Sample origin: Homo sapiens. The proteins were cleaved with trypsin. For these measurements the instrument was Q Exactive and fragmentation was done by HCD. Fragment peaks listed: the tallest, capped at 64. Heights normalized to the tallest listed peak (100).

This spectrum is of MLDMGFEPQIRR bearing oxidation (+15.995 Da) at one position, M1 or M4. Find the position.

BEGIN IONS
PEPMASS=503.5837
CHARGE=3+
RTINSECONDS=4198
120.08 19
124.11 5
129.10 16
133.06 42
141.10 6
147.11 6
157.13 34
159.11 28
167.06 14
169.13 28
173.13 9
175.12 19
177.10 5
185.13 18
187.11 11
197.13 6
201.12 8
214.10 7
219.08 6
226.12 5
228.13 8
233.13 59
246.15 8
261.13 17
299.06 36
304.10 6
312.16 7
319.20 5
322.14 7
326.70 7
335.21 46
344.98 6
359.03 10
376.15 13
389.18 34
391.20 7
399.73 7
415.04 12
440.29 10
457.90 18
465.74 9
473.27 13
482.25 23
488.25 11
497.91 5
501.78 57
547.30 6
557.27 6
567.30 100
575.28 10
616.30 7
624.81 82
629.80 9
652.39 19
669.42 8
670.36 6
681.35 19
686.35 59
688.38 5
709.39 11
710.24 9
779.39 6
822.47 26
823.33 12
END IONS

Modified at M1: M[+15.9949]LDMGFEPQIRR. Looking at y9²⁺ at 567.30, y10²⁺ at 624.81 and y11²⁺ at 681.35, the match is with M1, not with M4.

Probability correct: 99%
Fragment annotation:
120.08	F immonium
175.12	y1
197.13	b2-CH4SO
226.12	internal PQ
233.13	a2
261.13	b2
304.10	internal DMG
312.16	b3-CH4SO
326.70	y5-NH3²⁺
335.21	y5²⁺
376.15	b3
399.73	y6²⁺
473.27	y7²⁺
482.25	precursor-CH4SO³⁺
497.91	precursor-NH3³⁺
501.78	y8²⁺
567.30	y9²⁺
616.30	y10-NH3²⁺
624.81	y10²⁺
652.39	y5-NH3
669.42	y5
681.35	y11²⁺